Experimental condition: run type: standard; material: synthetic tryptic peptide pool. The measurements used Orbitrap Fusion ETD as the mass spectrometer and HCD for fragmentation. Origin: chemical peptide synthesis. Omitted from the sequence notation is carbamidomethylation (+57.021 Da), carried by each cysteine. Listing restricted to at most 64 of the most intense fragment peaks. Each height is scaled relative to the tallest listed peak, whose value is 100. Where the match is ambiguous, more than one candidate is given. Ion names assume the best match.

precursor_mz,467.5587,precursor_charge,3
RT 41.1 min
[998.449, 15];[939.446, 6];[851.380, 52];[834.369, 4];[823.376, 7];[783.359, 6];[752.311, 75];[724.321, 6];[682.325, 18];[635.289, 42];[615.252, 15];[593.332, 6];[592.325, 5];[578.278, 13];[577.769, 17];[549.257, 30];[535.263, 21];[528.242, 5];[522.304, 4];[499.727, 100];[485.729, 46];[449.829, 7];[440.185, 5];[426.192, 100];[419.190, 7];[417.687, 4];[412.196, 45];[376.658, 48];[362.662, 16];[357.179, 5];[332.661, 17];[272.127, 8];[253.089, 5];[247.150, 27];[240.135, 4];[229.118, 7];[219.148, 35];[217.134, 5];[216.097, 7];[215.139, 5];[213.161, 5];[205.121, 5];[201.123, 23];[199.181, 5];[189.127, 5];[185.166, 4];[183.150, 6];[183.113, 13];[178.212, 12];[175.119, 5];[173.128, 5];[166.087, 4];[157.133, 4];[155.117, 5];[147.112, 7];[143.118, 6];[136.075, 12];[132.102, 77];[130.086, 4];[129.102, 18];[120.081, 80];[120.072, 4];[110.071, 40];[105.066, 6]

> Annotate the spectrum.
132.102 y1 +L, 216.097 b2 +SQ, 615.252 b5 +DHF, 752.311 b6 +H, 376.658 b6++, 851.380 b7 +V, 426.192 b7++, 998.449 b8 +F, 499.727 b8++, 549.257 b9++ +V, 577.769 b10++ +G, 635.289 b11++ +D, 229.118 y2-H2O, 724.321 a6, 823.376 a7, 253.089 int. DH, 272.127 int. VGD, 419.190 int. FVGD, 110.071 imm(H), 120.081 imm(F), 578.278 b10++ isotope

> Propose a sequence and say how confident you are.
SQDHFHVFVGDL 0.99